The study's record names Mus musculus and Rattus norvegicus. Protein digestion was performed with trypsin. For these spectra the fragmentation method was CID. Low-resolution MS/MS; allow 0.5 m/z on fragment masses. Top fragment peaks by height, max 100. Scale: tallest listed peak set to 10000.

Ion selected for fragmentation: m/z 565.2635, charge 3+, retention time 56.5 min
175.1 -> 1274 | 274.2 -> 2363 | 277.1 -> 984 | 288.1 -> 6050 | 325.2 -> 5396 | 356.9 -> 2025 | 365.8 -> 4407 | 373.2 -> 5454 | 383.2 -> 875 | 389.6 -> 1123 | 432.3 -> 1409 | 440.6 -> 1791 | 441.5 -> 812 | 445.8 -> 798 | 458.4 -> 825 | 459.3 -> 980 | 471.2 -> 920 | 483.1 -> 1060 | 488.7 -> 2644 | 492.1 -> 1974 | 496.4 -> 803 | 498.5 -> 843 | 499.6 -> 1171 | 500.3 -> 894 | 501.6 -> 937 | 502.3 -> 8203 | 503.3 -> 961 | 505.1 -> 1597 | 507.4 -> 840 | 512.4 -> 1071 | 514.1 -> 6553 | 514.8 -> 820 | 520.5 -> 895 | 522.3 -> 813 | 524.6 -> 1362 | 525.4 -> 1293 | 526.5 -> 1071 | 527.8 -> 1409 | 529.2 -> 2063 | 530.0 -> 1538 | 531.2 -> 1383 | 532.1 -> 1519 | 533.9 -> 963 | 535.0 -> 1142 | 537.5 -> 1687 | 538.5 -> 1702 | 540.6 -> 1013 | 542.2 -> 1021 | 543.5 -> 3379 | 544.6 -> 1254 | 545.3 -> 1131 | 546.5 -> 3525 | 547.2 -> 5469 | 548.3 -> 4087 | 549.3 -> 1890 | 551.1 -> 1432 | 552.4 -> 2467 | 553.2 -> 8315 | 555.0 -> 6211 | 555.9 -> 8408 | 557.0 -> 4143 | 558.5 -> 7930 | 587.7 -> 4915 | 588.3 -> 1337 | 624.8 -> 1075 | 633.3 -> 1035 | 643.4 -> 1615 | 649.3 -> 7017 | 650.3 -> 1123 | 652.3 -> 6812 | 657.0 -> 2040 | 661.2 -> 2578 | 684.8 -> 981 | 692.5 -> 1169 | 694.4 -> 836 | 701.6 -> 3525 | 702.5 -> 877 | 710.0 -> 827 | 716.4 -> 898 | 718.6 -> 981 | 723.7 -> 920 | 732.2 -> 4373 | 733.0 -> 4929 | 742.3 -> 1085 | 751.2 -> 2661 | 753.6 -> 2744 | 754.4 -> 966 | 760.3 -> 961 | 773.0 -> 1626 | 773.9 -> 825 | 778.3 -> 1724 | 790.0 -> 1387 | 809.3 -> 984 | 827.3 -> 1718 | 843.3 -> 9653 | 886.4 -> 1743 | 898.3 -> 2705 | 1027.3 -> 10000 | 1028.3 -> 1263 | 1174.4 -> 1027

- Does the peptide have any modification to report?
  Modifications to report: none.

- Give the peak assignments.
  y1 +R at 175.1 | y2 +V at 274.2 | y4 +EV at 502.3 | y5 +F at 649.3 | y5++ at 325.2 | y6 +E at 778.3 | y10++ at 587.7 | y3 or b4 at 373.2 | b12-H2O++ or y11-H2O++ at 652.3 | b12++ or y11++ at 661.2 | b14++ or y6-H2O at 760.3 | y10 or b11-H2O at 1174.4 | y4 isotope at 503.3 | y5 isotope at 650.3

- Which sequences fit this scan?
  1. EGADFHTSAEFEVVR | high, 99%

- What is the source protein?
  Beta-centractin (Actr1b, Q8R5C5, Mus musculus), residues 201 to 215; the same sequence is also encoded elsewhere (other genes: 1).

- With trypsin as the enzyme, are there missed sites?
  Count: 0.

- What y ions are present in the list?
  y1, y2, y4, y5, y6 and y10.

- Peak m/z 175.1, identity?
  That peak, m/z 175.1, is y1: the last residue (R), charge 1+.